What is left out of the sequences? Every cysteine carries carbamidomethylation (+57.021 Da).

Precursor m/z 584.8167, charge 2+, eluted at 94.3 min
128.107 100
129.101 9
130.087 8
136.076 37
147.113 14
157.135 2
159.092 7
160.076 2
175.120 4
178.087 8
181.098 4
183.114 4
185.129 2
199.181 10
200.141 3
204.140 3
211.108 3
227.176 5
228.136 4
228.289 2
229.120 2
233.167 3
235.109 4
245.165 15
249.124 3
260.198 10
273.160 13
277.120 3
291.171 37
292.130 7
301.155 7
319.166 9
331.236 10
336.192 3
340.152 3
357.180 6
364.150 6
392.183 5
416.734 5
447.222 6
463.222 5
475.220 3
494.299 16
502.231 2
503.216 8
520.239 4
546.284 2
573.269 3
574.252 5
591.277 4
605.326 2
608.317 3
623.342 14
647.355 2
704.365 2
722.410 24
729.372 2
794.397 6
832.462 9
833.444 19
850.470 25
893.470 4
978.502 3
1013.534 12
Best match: [+42.0106]-LYQVEYALK
Confidence: 85%
Lower-ranked matches: none of these (prob. 15%)
Share of listed intensity explained: 75%; Bonds covered: 8 of 8; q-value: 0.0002; Observed mass: 1167.619 Da; Residues the ladder does not order: none
Annotated peaks:
147.113	y1
260.198	y2
331.236	y3
494.299	y4
623.342	y5
722.410	y6
850.470	y7
1013.534	y8
319.166	b2
447.222	b3
129.101	y1-H2O
130.087	y1-NH3
605.326	y5-H2O
832.462	y7-H2O
833.444	y7-NH3
416.734	y7-H2O++
301.155	b2-H2O
128.107	a1
291.171	a2
157.135	AL-CO internal
185.129	AL internal
200.141	QV-CO internal
211.108	VE-H2O internal
228.136	QV internal
229.120	VE internal
235.109	YA internal
292.130	YQ internal
357.180	QVE internal
364.150	EYA internal
392.183	VEY internal
463.222	VEYA internal
520.239	YQVE internal
136.076	immonium Y

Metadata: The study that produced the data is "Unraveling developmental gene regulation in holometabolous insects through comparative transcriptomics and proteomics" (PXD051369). The origin of the sample is Bombyx mori. Sample details: material: whole animal; time: pupa, day 3 post-pupation; stage: pupa. Cleaved with trypsin. Spectra were recorded on Orbitrap Exploris 480 using HCD fragmentation.